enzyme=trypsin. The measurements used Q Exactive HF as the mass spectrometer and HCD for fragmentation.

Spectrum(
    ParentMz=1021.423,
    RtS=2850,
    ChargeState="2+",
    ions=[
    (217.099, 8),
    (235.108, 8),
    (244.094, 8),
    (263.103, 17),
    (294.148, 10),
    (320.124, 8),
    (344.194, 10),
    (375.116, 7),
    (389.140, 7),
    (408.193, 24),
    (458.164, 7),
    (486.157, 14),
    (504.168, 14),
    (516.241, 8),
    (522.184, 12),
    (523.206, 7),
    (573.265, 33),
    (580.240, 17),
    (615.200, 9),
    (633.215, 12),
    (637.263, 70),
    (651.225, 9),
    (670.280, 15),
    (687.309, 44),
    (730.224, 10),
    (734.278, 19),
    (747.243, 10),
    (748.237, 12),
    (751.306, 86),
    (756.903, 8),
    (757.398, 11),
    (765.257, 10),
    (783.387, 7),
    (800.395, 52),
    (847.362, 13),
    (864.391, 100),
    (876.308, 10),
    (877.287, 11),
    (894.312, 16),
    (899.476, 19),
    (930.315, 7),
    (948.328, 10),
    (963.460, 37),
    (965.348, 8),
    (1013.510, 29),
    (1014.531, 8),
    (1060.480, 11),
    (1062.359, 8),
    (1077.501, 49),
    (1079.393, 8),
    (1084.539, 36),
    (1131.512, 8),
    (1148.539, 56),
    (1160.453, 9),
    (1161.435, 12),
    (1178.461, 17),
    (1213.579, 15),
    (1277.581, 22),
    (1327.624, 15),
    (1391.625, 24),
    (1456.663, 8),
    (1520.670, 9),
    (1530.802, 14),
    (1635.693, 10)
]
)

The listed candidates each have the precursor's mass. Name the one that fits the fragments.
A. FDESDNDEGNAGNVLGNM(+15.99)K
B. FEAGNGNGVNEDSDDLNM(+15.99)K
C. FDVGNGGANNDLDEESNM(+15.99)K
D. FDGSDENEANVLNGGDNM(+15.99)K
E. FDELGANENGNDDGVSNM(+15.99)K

Choice D, FDGSDENEANVLNGGDNM(+15.99)K.

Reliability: confident, 99%
What each peak is: 864.39 [y8]; 751.31 [y7]; 637.26 [y6]; 1148.54 [y11]; 800.40 [y8-64]; 1077.50 [y10]; 687.31 [y13-18(2+)]; 963.46 [y9]; 1084.54 [y11-64]; 573.27 [y6-64]; 1013.51 [y10-64]; 408.19 [y3]; 1391.63 [y13]; 1277.58 [y12]; 734.28 [y7-17]; 580.24 [y5]; 263.10 [b2]; 1178.46 [b11]; 894.31 [b8]; 1327.62 [y13-64]; 1213.58 [y12-64]; 847.36 [y8-17]; 633.22 [b6-18]; 522.18 [b5]; 1161.44 [b11-17]; 748.24 [b7-17]; 1060.48 [y10-17]; 877.29 [b8-17]; 294.15 [y2]; 344.19 [y3-64]; 876.31 [b8-18]; 1635.69 [y15]; 948.33 [b9-17]; 651.23 [b6]; 1520.67 [y14]; 1160.45 [b11-18]; 965.35 [b9]; 320.12 [b3]; 1079.39 [b10]; 235.11 [a2]; 1456.66 [y14-64]; 1062.36 [b10-17]; 244.09 [EN internal]; 516.24 [y5-64]; 1131.51 [y11-17]; 375.12 [DGSD internal]